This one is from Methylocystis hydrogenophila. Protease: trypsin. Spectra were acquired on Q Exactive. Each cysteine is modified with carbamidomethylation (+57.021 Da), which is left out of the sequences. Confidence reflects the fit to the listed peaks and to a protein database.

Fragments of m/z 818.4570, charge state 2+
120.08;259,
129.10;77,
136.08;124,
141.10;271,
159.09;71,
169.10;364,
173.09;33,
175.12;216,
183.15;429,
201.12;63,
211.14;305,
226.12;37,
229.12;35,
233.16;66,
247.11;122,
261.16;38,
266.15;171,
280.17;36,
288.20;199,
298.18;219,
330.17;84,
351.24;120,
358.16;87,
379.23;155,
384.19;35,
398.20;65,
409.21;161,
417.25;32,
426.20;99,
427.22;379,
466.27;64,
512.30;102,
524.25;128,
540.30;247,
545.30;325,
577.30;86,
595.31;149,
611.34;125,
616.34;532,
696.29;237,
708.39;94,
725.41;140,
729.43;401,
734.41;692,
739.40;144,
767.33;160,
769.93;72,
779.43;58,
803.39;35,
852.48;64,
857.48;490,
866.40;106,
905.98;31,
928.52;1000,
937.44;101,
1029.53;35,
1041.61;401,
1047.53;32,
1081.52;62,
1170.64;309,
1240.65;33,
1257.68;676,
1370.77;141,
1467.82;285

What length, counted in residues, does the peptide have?
The peptide is 16 residues long.

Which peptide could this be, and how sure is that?
PAPLSEIAQIAGAEIR
Match confidence: 99%

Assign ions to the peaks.
mz,ion
175.12,y1
288.20,y2
417.25,y3
545.30,y5
616.34,y6
729.43,y7
857.48,y8
928.52,y9
1041.61,y10
1170.64,y11
1257.68,y12
1370.77,y13
1467.82,y14
734.41,y14 2+
769.93,y15 2+
169.10,b2
266.15,b3
379.23,b4
466.27,b5
595.31,b6
708.39,b7
779.43,b8
512.30,y10-H2O 2+
1240.65,y12-NH3
725.41,y14-H2O 2+
577.30,b6-H2O
141.10,a2
351.24,a4
183.15,internal PL-CO
201.12,internal LS
211.14,internal PL
280.17,internal PLS-H2O
298.18,internal PLS
330.17,internal LSE
427.22,internal PLSE
540.30,internal PLSEI
611.34,internal PLSEIA

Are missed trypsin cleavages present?
Zero.

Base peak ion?
The ion observed at m/z 928.52 is y9. It represents the last 9 residues (AQIAGAEIR), charge 1+.

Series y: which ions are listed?
y1, y2, y3, y5, y6, y7, y8, y9, y10, y11, y12, y13, y14 and y15.

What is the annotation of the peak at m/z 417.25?
m/z 417.25 = y3; the last 3 residues (EIR), charge 1+.